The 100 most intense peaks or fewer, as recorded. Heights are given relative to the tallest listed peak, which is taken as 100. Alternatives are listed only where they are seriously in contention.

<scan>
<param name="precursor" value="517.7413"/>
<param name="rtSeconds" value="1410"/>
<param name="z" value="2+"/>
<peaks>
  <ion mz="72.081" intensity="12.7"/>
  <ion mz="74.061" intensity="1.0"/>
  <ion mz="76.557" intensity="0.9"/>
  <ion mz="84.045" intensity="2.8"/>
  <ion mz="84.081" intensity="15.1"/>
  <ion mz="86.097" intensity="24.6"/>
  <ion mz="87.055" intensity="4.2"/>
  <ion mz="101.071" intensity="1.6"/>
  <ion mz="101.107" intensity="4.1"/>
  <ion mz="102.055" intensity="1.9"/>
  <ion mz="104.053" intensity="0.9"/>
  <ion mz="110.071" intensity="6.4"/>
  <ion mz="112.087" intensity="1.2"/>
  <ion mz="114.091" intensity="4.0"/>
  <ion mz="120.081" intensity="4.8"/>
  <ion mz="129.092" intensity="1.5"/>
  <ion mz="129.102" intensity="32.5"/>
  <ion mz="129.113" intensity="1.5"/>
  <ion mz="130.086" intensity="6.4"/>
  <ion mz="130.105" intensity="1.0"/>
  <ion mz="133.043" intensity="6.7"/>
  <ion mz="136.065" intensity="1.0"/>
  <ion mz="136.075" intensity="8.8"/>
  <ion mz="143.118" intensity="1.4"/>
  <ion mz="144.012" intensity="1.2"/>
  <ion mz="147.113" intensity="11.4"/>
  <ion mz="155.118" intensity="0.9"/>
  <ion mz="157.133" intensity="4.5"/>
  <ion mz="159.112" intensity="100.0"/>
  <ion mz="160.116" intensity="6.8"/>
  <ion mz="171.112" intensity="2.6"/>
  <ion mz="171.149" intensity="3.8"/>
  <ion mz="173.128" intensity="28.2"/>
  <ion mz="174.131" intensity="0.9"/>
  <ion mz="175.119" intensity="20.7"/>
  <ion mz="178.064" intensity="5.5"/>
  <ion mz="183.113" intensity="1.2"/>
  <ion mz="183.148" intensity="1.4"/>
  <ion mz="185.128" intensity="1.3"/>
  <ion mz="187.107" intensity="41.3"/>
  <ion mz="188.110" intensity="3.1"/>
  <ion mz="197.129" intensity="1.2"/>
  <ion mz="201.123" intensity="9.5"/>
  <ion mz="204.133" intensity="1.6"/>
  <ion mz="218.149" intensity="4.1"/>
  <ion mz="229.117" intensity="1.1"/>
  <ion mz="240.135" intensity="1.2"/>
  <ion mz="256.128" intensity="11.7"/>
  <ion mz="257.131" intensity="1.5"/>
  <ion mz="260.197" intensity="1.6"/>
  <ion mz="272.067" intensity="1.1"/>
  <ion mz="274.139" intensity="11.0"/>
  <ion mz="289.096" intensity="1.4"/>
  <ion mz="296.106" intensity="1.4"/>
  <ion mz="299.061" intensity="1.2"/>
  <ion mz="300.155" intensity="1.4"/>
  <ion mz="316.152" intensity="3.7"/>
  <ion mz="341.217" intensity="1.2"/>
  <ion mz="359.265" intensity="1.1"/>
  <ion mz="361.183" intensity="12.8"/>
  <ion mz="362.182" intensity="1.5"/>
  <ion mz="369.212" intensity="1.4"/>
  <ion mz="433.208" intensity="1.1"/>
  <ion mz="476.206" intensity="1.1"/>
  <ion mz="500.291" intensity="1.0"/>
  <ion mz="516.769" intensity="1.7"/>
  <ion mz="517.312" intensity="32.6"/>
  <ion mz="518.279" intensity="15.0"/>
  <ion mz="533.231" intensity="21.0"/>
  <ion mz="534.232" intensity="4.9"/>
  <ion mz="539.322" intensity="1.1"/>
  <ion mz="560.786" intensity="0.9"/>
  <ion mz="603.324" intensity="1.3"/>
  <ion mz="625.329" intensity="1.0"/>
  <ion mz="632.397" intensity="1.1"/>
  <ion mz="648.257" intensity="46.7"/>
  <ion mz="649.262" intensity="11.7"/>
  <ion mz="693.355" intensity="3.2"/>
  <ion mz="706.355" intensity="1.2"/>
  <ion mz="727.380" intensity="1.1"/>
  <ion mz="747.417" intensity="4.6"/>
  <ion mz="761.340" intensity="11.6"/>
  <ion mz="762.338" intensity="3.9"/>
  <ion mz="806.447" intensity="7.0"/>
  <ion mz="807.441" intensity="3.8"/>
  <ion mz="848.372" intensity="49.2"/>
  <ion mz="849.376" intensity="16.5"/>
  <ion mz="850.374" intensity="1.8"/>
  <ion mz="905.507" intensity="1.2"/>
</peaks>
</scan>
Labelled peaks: 159.11 a2, 848.37 y8, 648.26 y6, 187.11 b2, 173.13 int SI-CO, 86.10 imm L/I, 533.23 y5, 175.12 y1, 849.38 y8+i, 361.18 y3, 72.08 imm V, 649.26 y6+i, 256.13 b3-H2O, 761.34 y7, 274.14 b3, 201.12 int SI, 160.12 a2+i, 534.23 y5+i, 762.34 y7+i, 316.15 int SID, 188.11 b2+i, 850.37 y8+2i, 129.11 imm R, 362.18 y3+i, 257.13 b3-H2O+i, 369.21 b4-H2O, 183.11 int SI-H2O, 112.09 imm R-NH3, 229.12 int ID, 476.21 y4, 174.13 int SI-CO+i
Potential peptides:
1) SVSIDGDADR, 0.99
Elemental formula: C40H67N13O19 | Explained intensity: 66% | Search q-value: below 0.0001 | From protein: Phosphoacetylglucosamine mutase (100117559, A0A7M7IQB0) | Protein positions: 280-289 | Taxon: Nasonia vitripennis | Residues the ladder does not order: S1-V2, A8-D9

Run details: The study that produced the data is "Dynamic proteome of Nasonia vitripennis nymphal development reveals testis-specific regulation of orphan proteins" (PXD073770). Material from Nasonia vitripennis was analysed. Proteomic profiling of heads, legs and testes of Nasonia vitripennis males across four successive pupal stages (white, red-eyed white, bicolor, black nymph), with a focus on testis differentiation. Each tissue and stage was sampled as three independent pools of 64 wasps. Peptides were generated by digestion with trypsin. The instrument was Q Exactive HF.